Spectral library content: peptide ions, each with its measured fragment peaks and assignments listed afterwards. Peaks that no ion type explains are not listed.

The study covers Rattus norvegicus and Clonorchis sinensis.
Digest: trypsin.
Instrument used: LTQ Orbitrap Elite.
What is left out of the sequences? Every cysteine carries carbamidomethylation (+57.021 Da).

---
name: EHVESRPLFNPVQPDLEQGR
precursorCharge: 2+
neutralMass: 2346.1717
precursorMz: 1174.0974
mz: [101.071,110.071,112.087,158.092,175.119,213.088,232.140,239.114,249.099,267.109,343.174,348.168,360.200,366.178,472.259,495.218,602.326,721.327,738.353,814.409,1138.575,1165.592,1252.631,1609.836,1610.838,1745.873,1746.873]
intensity: [9,26,16,21,56,19,16,13,44,100,9,21,35,42,12,12,78,11,16,19,24,14,13,28,33,12,17]
assignment: ["immonium Q","immonium H","immonium R-NH3","y1-NH3","y1","int. PD","y2","a2","b2-H2O","b2","y3-NH3","b3-H2O","y3","b3","int. PLFN","b4","y5","b6-NH3","b6","y7","y10","prec-NH3^2+","y11","y14","y14 isotope","b15","b15 isotope"]
P(correct): 0.99